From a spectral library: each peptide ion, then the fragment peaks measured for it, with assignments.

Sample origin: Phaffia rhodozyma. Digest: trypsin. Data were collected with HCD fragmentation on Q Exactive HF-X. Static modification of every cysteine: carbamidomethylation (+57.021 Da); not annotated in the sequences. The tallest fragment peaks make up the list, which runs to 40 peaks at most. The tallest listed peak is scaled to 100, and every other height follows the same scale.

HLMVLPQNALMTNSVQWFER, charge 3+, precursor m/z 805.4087
110.07|15 [immonium H];
120.08|14 [immonium F];
175.12|20 [y1+];
184.07|14;
221.13|26;
226.12|34 [y3++];
251.15|30 [b2+];
340.16|35 [PQN internal];
342.76|15;
401.44|14;
401.54|15;
451.23|21 [y3+];
467.25|48 [b8++];
477.30|14;
481.26|23 [b4+];
502.77|98 [b9++];
577.45|14;
594.34|100 [b5+];
637.31|30 [y4+];
637.85|25;
714.67|15;
765.37|32 [y5+];
819.45|22 [b7+];
864.43|30 [y6+];
902.34|16;
951.47|24 [y7+];
1004.53|28 [b9+];
1065.51|25 [y8+];
1117.61|15 [b10+];
1166.56|42 [y9+];
1178.33|15;
1181.73|17;
1280.57|16 [y10-NH3+];
1297.60|42 [y10+];
1410.68|16 [y11+];
1603.64|17;
1608.04|17;
1608.81|16;
2313.03|15;
2316.04|19
Confidence: 99%

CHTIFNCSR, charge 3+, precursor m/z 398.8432
110.07|33 [immonium H];
120.08|100 [immonium F];
129.10|11;
136.08|6;
158.09|5 [y1-NH3+];
166.06|5;
173.13|10;
175.12|23 [y1+];
184.07|9;
191.12|8;
210.95|10;
217.90|5;
223.11|7;
235.12|6;
241.65|7;
242.62|22;
257.14|21;
262.15|14 [y2+];
285.13|23;
290.17|25;
298.10|33 [b2+];
335.19|11;
354.52|6;
360.53|7;
381.13|19 [b3-H2O+];
381.22|5;
385.26|8;
389.69|9 [y6-H2O++];
417.02|9;
422.18|25 [y3+];
471.76|7;
494.22|16 [b4-H2O+];
512.23|13 [b4+];
513.35|34;
519.20|27 [y4-NH3+];
536.22|34 [y4+];
547.19|5;
579.33|12;
660.42|16;
666.27|14 [y5-NH3+]
Confidence: 99%

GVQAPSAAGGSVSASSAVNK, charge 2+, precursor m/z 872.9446
129.10|20 [a2+];
157.10|28 [b2+];
175.12|17;
200.10|19 [QA internal];
217.52|11;
225.43|8;
256.13|9 [APS internal];
256.96|8;
261.16|12 [y2+];
285.16|100 [b3+];
289.16|39;
299.17|8 [VQA internal];
311.17|9;
327.17|14 [APSA internal];
328.20|8 [a4+];
356.19|35 [b4+];
360.22|8 [y3+];
477.79|8;
551.25|15;
605.32|11 [y6+];
695.35|35 [y16++];
745.33|13;
763.39|20 [y8+];
820.29|11;
829.41|17;
842.31|8;
901.87|9;
904.69|9;
1006.51|12 [y11+];
1022.45|14;
1063.54|27 [y12+];
1134.57|19 [y13+];
1181.72|8;
1205.61|9 [y14+];
1389.69|65 [y16+];
1460.73|10 [y17+];
1461.73|12 [y17+ 13C];
1602.71|8;
1603.54|11;
1608.84|8
Confidence: 99%

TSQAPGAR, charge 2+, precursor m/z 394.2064
110.07|20;
116.07|12;
129.10|100;
130.09|15;
131.08|15;
147.11|31;
149.02|12;
161.09|18 [a2+];
175.12|24 [y1+];
185.16|41;
189.09|22 [b2+];
199.98|11;
200.62|11 [y4++];
208.95|14;
217.55|16;
218.15|24;
225.79|11;
274.19|15;
294.95|11;
299.13|11 [b3-H2O+];
333.67|12;
341.64|11;
341.81|14;
358.17|16;
359.07|11;
367.81|39;
385.23|10;
400.23|60 [y4+];
411.85|10;
471.27|43 [y5+];
477.31|11;
500.28|36;
518.29|14;
575.31|47;
582.30|14 [y6-NH3+];
589.31|11;
599.32|22 [y6+];
686.36|12 [y7+];
688.40|24;
713.07|10
Confidence: 99%